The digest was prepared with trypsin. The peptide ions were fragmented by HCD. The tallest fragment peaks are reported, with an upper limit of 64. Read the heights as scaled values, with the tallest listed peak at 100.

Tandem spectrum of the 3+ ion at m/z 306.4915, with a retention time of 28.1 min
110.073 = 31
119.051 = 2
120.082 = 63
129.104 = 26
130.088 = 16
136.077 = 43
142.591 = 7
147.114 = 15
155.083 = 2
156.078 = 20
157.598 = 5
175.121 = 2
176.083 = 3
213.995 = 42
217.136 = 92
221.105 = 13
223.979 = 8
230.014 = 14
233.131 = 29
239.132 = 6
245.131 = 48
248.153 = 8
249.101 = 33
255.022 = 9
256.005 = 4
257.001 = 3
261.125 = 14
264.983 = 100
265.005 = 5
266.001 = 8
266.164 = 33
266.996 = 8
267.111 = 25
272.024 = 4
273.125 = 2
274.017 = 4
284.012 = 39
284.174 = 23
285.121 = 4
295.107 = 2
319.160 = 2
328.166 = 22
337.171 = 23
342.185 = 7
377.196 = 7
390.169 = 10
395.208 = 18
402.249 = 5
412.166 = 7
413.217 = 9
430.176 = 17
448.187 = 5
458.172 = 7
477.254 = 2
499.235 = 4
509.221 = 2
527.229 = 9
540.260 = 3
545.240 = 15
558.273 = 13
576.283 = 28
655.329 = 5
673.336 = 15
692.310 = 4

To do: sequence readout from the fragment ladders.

The 3+ precursor at m/z 306.4915 corresponds to a neutral mass of 916.453 Da.

For the y series, read from the C-terminus and start from water plus a proton (19.018):
y1 147.114: +128.096 = K
y2 284.174: +137.060 = H
y3 413.217: +129.043 = E
y4 576.283: +163.066 = Y
y5 673.336: +97.053 = P
Last y ion to whole peptide (MH+): 244.12 = maybe F + P, or L/I + M; order not shown

From the N-terminus, the b series, with one proton (1.007) as its origin:
b2 245.131: +244.124 = maybe F + P, or L/I + M; order not shown
b3 342.185: +97.054 = P

Result: {244.124}PYEHK, incomplete where a mass is shown.

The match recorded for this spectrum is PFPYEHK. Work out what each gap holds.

PF weighs 244.121, for the gap of 244.124.
Whole peptide: calculated 916.444 Da, measured 916.453.

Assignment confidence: firm, 98%
Labelled peaks: {"imm. H": 110.073, "imm. F": 120.082, "y1-H2O+": 129.104, "y1-NH3+": 130.088, "imm. Y": 136.077, "y2++": 142.591, "y1+": 147.114, "a2+": 217.136, "internal PY-CO": 233.131, "b2+": 245.131, "internal EH-H2O": 249.101, "internal PY": 261.125, "y2-H2O+": 266.164, "internal EH": 267.111, "y2+": 284.174, "y5-H2O++": 328.166, "y5++": 337.171, "b3+": 342.185, "internal PYE": 390.169, "y3-H2O+": 395.208, "internal YEH-H2O": 412.166, "y3+": 413.217, "internal YEH": 430.176, "internal PYEH": 527.229, "y4-H2O+": 558.273, "y4+": 576.283, "y5-H2O+": 655.329, "y5+": 673.336}